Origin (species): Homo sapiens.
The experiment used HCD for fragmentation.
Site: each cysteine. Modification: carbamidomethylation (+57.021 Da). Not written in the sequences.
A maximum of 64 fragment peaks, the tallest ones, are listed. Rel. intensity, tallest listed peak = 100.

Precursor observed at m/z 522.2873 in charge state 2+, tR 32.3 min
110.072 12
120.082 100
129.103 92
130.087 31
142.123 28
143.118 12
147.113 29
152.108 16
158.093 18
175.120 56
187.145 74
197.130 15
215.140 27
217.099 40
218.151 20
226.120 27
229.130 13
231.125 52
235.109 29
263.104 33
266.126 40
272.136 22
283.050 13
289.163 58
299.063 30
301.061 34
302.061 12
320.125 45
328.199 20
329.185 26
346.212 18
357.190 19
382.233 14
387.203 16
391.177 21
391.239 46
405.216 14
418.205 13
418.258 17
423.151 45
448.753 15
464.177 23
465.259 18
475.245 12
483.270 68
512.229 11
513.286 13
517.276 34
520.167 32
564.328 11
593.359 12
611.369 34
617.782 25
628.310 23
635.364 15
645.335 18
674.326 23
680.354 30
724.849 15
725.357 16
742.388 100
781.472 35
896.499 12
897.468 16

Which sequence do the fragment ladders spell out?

The precursor m/z of 522.2873 at charge 2+ translates to a neutral mass of 1042.560 Da.

y ladder as read from the C-terminus, with water plus a proton (19.018) as the base:
y1 147.113: +128.095 = K
y2 218.151: +71.038 = A
y3 346.212: +128.061 = Q
y4 483.270: +137.058 = H
y5 611.369: +128.099 = K
y7 781.472: +170.103 = tentatively A + V, or G + L/I, order unknown
y8 896.499: +115.027 = D
The whole peptide (MH+) lies 147.07 above the last y ion, matching F

Reading from the N-terminal end, the b series starts at a proton (1.007):
b2 263.104: +262.097 = tentatively D + F, or M + M, order unknown
b3 320.125: +57.021 = G
b? 897.468: +577.343 = a gap that this step does not resolve
Mass difference, last b ion to MH+ minus H2O: 128.09 = K

From b 320.125, y 611.369 and the neutral mass: 113.08 = L/I

For the matched peptide, FDGLKHQAK, the calculated mass is 1042.556 Da. Telling L from I takes more than these masses.

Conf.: 0.99
Assigned peaks: 147.113 (y1) | 218.151 (y2) | 346.212 (y3) | 483.270 (y4) | 611.369 (y5) | 781.472 (y7) | 391.239 (y7 2+) | 896.499 (y8) | 448.753 (y8 2+) | 263.104 (b2) | 320.125 (b3) | 897.468 (b8) | 129.103 (y1-H2O) | 130.087 (y1-NH3) | 328.199 (y3-H2O) | 329.185 (y3-NH3) | 465.259 (y4-H2O) | 680.354 (b6-H2O) | 235.109 (a2) | 513.286 (precursor-H2O 2+) | 110.072 (imm(H)) | 120.082 (imm(F))